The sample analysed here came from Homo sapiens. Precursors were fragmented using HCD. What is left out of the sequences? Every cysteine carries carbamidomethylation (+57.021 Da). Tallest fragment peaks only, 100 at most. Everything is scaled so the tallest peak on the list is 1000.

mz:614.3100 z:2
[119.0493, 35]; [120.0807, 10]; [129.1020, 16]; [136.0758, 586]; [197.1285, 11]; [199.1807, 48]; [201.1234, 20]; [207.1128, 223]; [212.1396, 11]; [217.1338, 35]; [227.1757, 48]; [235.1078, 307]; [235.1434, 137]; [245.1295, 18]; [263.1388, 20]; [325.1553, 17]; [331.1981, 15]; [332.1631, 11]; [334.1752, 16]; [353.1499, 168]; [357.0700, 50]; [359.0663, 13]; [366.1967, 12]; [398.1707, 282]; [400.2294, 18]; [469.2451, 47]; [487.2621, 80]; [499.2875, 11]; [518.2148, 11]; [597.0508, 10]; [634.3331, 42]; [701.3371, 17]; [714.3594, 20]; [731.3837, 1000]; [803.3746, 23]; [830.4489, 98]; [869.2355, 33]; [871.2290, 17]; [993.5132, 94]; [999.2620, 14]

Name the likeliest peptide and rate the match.
YAYVPFSAGPR (confidence 0.99)

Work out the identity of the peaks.
400.2294: y4, 487.2621: y5, 634.3331: y6, 731.3837: y7, 366.1967: y7++, 830.4489: y8, 993.5132: y9, 235.1078: b2, 398.1707: b3, 714.3594: y7-NH3, 207.1128: a2, 197.1285: internal VP, 217.1338: internal PF-CO, 235.1434: internal YV-CO, 245.1295: internal PF, 263.1388: internal YV, 332.1631: internal PFS, 334.1752: internal AYV, 120.0807: F immonium, 136.0758: Y immonium

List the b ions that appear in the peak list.
b2 and b3.

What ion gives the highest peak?
The peak at m/z 731.3837 is assigned to y7, which represents the last 7 residues (PFSAGPR), charge 1+.